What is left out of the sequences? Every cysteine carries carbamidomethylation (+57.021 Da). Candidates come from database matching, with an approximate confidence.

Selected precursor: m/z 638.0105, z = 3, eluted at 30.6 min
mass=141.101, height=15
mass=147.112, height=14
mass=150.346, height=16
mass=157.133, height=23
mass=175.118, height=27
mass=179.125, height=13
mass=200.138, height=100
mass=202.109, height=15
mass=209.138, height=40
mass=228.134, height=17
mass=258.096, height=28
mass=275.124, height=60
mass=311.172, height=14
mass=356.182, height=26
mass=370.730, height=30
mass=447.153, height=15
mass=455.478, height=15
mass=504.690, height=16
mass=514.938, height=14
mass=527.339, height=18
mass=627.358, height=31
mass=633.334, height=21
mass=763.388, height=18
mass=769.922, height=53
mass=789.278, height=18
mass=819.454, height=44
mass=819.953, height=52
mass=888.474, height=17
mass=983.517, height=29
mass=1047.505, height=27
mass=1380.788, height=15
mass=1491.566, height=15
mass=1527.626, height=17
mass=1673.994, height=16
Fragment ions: 175.118 [y_1 +R], 527.339 [y_4 +PVR], 370.730 [y_7(2+) +AAA], 627.358 [y_12(2+)], 769.922 [y_15(2+) +VAD], 819.454 [y_16(2+) +V], 275.124 [b_2 +HH], 356.182 [b_3-18], 311.172 [int. AAAP], 819.953 [y_16(2+) isotope]
Likeliest peptide: HHVVADLASQNAAAPVRR (high, 90%)
Mods: none; Formula: C81H134N30O24; Intensity explained: 40%; Cleavages seen: 6 of 17; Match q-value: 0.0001; Taxon: Nitrospira moscoviensis

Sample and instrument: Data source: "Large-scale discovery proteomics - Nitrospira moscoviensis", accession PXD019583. Organism(s): Nitrospira moscoviensis. Conditions of this sample: run type: fraction series; strain: M-1; genome: NZ_CP011801.1; material: cells; medium: NOB mineral salts medium with nitrite; setting: membrane bioreactor, steady state; extract: soluble protein fraction, high pH reversed-phase fractionated; fraction: high pH fraction 4. Proteolysis was carried out with trypsin. Mass spectrometer used: Q Exactive.